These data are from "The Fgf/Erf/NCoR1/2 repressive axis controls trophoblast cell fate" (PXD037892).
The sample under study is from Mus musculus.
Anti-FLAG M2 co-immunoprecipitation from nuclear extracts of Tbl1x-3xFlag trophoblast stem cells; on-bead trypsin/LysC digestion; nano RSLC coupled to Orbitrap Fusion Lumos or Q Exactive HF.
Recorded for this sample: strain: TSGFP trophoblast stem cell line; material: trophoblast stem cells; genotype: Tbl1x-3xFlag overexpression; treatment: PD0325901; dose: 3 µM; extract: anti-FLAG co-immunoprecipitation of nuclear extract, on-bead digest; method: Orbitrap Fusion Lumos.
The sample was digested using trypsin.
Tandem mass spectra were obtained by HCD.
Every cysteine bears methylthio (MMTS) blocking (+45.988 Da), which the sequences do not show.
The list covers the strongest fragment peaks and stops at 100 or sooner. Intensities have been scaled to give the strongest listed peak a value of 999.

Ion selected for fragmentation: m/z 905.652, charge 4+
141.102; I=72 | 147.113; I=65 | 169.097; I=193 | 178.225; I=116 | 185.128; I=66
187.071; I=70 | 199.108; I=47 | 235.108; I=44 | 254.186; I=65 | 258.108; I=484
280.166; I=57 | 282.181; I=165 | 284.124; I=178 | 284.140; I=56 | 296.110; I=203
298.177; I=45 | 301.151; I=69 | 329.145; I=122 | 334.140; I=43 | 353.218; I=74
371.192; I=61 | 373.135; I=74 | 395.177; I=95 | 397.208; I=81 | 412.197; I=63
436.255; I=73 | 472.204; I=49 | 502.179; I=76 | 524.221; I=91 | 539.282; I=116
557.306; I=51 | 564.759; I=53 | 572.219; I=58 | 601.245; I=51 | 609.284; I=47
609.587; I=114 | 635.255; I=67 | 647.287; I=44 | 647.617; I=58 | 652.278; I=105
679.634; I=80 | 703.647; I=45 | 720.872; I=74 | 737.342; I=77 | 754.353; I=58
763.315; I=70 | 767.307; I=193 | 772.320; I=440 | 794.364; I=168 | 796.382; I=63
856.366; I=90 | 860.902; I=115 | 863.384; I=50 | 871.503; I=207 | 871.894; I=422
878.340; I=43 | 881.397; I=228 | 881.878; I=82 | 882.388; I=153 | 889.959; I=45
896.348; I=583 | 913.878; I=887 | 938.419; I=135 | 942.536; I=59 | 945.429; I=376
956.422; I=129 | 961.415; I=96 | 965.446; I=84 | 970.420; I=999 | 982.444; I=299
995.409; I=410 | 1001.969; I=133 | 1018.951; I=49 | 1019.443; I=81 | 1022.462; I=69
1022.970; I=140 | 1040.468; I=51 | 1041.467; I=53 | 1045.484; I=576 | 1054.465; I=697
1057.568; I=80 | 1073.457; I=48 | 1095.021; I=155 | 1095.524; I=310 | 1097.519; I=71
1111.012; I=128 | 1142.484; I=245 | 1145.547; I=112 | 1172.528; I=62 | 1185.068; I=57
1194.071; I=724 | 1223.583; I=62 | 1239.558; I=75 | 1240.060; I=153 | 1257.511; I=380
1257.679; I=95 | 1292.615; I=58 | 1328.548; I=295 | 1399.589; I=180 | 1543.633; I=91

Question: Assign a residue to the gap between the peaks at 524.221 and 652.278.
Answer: gap=128.057; residue=glutamine (Q); residue mass=128.059

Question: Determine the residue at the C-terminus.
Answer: K = lysine.

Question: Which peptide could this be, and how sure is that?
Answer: KAHCLSEVEHDTM(ox)PADLPAIAADFVEDQEVCK
Confidence: near certain, 99%

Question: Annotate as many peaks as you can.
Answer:
* 147.113 = y1+
* 296.110 = y2+
* 395.177 = y3+
* 524.221 = y4+
* 652.278 = y5+
* 767.307 = y6+
* 896.348 = y7+
* 995.409 = y8+
* 1142.484 = y9+
* 1257.511 = y10+
* 1328.548 = y11+
* 1399.589 = y12+
* 1543.633 = b13+
* 772.320 = b13++
* 856.366 = b15++
* 913.878 = b16++
* 609.587 = b16+++
* 970.420 = b17++
* 647.287 = b17+++
* 1018.951 = b18++
* 679.634 = b18+++
* 1054.465 = b19++
* 1111.012 = b20++
* 1239.558 = b23++
* 635.255 = y5-NH3+
* 878.340 = y7-H2O+
* 763.315 = b13-H2O++
* 961.415 = b17-H2O++
* 141.102 = internal PA-CO
* 169.097 = internal PA
* 185.128 = internal AI
* 187.071 = internal AD
* 258.108 = internal QE
* 282.181 = internal LPA
* 284.124 = internal PAD
* 334.140 = internal ADF
* 353.218 = internal PAIA
* 371.192 = internal IAAD
* 373.135 = internal EDQ
* 397.208 = internal PADL
* 472.204 = internal VEDQ
* 502.179 = internal EDQE
* 539.282 = internal PAIAAD
* 647.617 = b17+++ isotope
* 1019.443 = b18++ isotope
* 1240.060 = b23++ isotope

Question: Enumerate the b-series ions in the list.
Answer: b13, b15, b16, b17, b18, b19, b20 and b23.